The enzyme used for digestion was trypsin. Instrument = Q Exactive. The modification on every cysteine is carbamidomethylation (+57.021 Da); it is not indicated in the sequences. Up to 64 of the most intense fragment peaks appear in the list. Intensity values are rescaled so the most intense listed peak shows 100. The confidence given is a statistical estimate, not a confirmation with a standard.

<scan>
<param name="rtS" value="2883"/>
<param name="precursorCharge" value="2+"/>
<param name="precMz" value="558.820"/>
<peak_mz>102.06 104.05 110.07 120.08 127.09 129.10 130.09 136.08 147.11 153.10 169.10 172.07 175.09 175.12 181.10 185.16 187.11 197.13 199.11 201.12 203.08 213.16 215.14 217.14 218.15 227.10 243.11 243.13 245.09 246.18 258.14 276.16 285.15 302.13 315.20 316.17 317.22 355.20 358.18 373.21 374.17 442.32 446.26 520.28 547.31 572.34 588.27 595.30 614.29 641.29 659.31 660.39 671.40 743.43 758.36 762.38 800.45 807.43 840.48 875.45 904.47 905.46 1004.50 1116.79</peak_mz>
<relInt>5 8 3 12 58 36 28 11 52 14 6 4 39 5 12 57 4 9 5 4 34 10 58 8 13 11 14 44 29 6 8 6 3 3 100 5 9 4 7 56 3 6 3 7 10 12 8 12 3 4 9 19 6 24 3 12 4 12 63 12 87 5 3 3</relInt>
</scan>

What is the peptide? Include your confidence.
1. VLPM(ox)LTEAVK, probability 0.99

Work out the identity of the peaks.
imm. E 102.06; imm. M 104.05; y1-18 129.10; y1-17 130.09; y1 147.11; a2 185.16; b2 213.16; y2 246.18; TEA internal 302.13; y3 317.22; LPM(ox) internal 358.18; y4 446.26; y5 547.31; PM(ox)LTE internal 588.27; PM(ox)LTEA internal 659.31; y6 660.39; y7-64 743.43; y7 807.43; y8-64 840.48; y8 904.47
Looks chimeric with: AMLEVSGIPAK, 2+, precursor 558.31. Ions: b2 203.08; y2 218.15; y3 315.20; b3 316.17; y6 572.34; y7 671.40; y8 800.45